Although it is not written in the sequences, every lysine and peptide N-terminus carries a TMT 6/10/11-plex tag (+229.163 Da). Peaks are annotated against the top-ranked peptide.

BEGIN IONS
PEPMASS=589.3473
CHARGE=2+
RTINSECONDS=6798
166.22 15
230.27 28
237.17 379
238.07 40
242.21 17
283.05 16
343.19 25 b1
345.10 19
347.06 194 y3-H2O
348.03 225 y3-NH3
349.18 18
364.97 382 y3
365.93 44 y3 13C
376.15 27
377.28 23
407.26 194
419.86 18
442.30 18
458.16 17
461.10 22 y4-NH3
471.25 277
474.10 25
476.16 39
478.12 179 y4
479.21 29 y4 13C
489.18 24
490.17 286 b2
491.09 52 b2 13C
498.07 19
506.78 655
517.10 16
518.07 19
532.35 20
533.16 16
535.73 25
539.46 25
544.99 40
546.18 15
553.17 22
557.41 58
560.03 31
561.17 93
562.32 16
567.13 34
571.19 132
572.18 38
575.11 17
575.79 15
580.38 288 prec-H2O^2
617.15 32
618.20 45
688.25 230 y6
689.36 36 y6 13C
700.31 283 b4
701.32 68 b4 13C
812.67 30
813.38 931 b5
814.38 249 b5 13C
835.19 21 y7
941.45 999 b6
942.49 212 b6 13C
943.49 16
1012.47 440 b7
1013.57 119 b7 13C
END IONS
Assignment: LFPLIQAM[Oxidation] (almost certain, 99%)
Modified residues: oxidation on M8
Chemical formula: C53[13C]4H93N10[15N]O13S
Precursor mass error: +1.8 ppm
Observed mass: 1176.680 Da
Termini: one end was not made by the enzyme

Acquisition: Sample species: Homo sapiens. Experimental condition: strain: WM3918; material: melanoma cells; genotype: CRKL overexpression; extract: anti-V5 immunoprecipitation; multiplexed groups: V5-tagged CRKL bait (6 replicates) and untagged CRKL control (5 replicates). The sample was digested using trypsin. The measurements used Orbitrap Fusion Lumos as the mass spectrometer and CID for fragmentation. Fragments were measured at unit resolution, so match them within 0.5 m/z.